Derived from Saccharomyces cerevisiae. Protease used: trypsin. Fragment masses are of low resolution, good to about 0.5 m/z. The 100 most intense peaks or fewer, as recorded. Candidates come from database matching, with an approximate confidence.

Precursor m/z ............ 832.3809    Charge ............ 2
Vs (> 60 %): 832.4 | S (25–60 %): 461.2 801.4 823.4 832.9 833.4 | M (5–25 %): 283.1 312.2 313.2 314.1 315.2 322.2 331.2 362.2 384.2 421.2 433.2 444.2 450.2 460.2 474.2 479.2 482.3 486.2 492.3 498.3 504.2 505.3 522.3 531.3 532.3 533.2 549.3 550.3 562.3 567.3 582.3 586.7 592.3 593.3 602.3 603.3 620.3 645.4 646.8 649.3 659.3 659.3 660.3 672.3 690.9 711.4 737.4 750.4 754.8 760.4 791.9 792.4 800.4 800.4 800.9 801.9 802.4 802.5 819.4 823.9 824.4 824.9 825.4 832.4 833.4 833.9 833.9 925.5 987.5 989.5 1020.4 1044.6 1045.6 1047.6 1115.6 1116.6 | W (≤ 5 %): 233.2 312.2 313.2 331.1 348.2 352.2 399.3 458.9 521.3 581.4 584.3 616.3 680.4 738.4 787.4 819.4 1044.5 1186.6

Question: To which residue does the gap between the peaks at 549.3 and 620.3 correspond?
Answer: Between the peaks lies a gap of 71.0, matching alanine (A), for which the residue mass is 71.0.

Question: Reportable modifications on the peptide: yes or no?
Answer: Reportable modification: yes; oxidation on M11.

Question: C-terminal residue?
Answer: The residue is arginine (R).

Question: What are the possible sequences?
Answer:
1) QDSFAAGWGVM[Oxidation]VSHR (prob. 0.99)

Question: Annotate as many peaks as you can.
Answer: y2 = 312.2; b3-H2O = 313.2; b3-NH3 = 314.1; b3 = 331.2; y3 = 399.3; a4 = 450.2; b4-H2O = 460.2; b4-NH3 = 461.2; y4 = 498.3; a5 = 521.3; b5-H2O = 531.3; b5 = 549.3; a6 = 592.3; b6-H2O = 602.3; b6 = 620.3; y5 = 645.4; b7-H2O = 659.3; y7 = 801.4; prec-H2O 2+ = 823.4; y8 = 987.5; y9 = 1044.6; y9 M+1 = 1045.6; y10 = 1115.6; y10 M+1 = 1116.6; y11 = 1186.6

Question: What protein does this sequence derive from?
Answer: Enolase 1 (ENO1, P00924), residues 361 to 375.

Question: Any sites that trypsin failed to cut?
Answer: The peptide contains none.

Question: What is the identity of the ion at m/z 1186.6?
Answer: m/z 1186.6: y11, the last 11 residues (AAGWGVMVSHR), charge 1+.